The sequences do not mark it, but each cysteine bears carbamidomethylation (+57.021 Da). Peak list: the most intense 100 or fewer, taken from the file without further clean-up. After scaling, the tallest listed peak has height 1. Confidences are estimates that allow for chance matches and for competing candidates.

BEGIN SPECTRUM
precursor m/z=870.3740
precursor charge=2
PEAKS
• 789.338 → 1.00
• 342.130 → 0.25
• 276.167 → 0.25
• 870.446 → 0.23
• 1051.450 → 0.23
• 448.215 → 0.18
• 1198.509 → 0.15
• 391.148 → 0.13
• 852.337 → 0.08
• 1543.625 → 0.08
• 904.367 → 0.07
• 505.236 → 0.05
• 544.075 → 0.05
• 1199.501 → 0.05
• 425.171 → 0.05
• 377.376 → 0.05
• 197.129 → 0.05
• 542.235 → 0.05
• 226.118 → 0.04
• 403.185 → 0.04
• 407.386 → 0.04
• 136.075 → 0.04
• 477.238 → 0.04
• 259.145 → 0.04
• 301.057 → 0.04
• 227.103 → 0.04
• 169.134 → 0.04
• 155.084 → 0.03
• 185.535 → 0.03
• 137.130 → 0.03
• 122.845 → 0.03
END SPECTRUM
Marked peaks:
a(2): 169.13
b(2): 197.13
internal-PE: 227.10
y(2)-NH3: 259.15
y(2): 276.17
internal-PED: 342.13
y(4): 448.22
y(7): 789.34
y(8): 904.37
y(10): 1198.51
y(13): 1543.63
Proposed sequence: VPEDTFFDPEDGDTR - near certain
PTMs: none
Theoretical neutral mass: 1738.7322 Da
Precursor error: +0.7 ppm
Intensity explained: 61%
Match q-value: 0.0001
Observed mass: 1738.733 Da

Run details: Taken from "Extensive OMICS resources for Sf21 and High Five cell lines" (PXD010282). Species listed for the study: Spodoptera frugiperda and Trichoplusia ni. Cleaved with trypsin. Processing: isotope clusters collapsed and converted to charge 1; other peaks left as measured.